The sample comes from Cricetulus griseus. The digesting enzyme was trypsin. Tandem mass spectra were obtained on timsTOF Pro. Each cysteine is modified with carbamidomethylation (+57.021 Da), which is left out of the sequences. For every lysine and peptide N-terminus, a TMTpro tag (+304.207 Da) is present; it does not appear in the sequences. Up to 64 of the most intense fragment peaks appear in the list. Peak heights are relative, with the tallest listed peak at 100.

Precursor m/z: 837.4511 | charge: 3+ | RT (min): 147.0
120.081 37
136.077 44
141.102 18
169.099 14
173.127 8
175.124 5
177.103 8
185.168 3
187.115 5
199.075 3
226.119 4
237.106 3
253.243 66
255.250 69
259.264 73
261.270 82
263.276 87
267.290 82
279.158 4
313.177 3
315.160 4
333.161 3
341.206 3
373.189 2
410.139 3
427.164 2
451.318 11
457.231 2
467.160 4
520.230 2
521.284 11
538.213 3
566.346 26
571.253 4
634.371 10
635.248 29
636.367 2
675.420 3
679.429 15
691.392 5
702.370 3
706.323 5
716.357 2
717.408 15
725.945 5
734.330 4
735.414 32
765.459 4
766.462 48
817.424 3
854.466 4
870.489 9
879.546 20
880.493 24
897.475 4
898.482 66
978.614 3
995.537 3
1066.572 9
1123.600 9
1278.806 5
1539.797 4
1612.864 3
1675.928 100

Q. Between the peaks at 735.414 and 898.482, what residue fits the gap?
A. With a residue mass of 163.063, tyrosine (Y) matches the gap of 163.068.

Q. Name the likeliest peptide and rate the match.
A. TDITYPAGFM(+15.99)DVISIDK (high)

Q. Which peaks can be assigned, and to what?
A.
120.081 immonium F
136.077 immonium Y
226.119 internal PAG
373.189 internal PAGF
410.139 internal FM(+15.99)D
451.318 y1
467.160 internal GFM(+15.99)D
521.284 b2
566.346 y2
634.371 b3
635.248 internal PAGFM(+15.99)D
679.429 y3
717.408 b4-H2O
735.414 b4
766.462 y4
870.489 a5
879.546 y5
898.482 b5
978.614 y6
995.537 b6
1066.572 b7
1123.600 b8
1612.864 y12

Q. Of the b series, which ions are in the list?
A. b2, b3, b4, b5, b6, b7 and b8.

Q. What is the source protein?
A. Small ribosomal subunit protein eS4 (RPS4, P47961), residues 78 to 94; it is shared, with other genes numbering 5.

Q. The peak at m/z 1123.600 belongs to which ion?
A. The peak at m/z 1123.600 belongs to b8, i.e. the first 8 residues (TDITYPAG), charge 1+.

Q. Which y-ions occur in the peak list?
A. y1, y2, y3, y4, y5, y6 and y12.